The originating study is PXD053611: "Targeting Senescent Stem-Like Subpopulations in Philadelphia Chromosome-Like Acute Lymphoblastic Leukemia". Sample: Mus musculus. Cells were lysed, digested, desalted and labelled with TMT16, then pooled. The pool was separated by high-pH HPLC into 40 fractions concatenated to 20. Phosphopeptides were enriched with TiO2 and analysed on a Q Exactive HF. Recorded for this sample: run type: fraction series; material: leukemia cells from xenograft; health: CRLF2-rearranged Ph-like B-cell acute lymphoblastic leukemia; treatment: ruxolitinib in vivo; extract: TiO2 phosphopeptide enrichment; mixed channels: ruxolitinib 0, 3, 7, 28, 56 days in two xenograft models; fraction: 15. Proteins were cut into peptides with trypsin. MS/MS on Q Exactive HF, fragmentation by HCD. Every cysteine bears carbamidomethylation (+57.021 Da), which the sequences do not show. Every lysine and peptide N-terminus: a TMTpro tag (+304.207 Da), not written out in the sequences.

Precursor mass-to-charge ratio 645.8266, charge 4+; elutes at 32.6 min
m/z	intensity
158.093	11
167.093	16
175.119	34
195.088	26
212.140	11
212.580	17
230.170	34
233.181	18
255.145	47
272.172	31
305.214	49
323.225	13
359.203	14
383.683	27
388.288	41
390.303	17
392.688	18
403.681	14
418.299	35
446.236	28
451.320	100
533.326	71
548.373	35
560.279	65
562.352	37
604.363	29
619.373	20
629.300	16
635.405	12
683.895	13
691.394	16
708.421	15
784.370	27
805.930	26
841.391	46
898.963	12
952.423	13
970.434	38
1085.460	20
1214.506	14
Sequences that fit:
1) IDASKNEEDEGHSNSSPR, 99%
PTMs: only the fixed ones
Theoretical neutral mass: 2579.2709 Da
Precursor error: +2.5 ppm
Share of listed intensity explained: 73%
From protein: Heterogeneous nuclear ribonucleoprotein D0 (Hnrnpd, Q60668)
Position in protein: 68-85
Protein's organism: Mus musculus
Residues the ladder does not order: H12-S13
Peaks accounted for: 158.093 -> y1-NH3; 167.093 -> int GH-CO; 175.119 -> y1; 195.088 -> int GH; 255.145 -> y2-NH3; 272.172 -> y2; 305.214 -> cleaved tag; 359.203 -> y3; 383.683 -> y7-H2O 2+; 390.303 -> a1; 392.688 -> y7 2+; 418.299 -> b1; 446.236 -> y4; 533.326 -> b2; 560.279 -> y5; 562.352 -> b5 2+; 604.363 -> b3; 619.373 -> b6 2+; 629.300 -> y6-H2O; 683.895 -> b7 2+; 691.394 -> b4; 784.370 -> y7; 805.930 -> b9 2+; 841.391 -> y8; 898.963 -> b11 2+; 952.423 -> y9-H2O; 970.434 -> y9; 1085.460 -> y10; 1214.506 -> y11